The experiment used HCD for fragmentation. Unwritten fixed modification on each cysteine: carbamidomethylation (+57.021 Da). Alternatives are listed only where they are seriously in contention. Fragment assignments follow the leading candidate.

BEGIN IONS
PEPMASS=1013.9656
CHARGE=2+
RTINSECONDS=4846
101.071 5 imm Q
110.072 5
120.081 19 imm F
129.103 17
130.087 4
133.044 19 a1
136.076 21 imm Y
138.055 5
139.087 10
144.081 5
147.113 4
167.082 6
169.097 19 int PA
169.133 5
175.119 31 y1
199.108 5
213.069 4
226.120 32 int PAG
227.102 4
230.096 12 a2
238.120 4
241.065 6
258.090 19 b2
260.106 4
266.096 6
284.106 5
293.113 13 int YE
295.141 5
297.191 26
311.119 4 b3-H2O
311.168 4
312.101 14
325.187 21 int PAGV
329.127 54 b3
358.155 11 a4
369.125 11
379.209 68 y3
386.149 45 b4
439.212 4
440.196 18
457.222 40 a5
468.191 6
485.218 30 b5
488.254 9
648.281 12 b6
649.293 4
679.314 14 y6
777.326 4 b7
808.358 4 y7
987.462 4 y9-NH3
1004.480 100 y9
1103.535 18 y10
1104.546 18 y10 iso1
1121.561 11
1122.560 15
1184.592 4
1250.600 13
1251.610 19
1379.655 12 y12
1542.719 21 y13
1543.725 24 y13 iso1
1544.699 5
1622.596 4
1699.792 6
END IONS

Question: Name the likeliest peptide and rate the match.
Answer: CPAGVYEFVPVEQGDGFR (confidence 99%)

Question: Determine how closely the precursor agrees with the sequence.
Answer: The calculated m/z equals 1013.9700; accordingly, the error equals -4.3 ppm.

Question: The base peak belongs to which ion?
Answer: The ion y9 accounts for m/z 1004.480: the last 9 residues (PVEQGDGFR), charge 1+.

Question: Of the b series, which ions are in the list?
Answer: b2, b3, b4, b5, b6 and b7.

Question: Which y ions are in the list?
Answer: y1, y3, y6, y7, y9, y10, y12 and y13.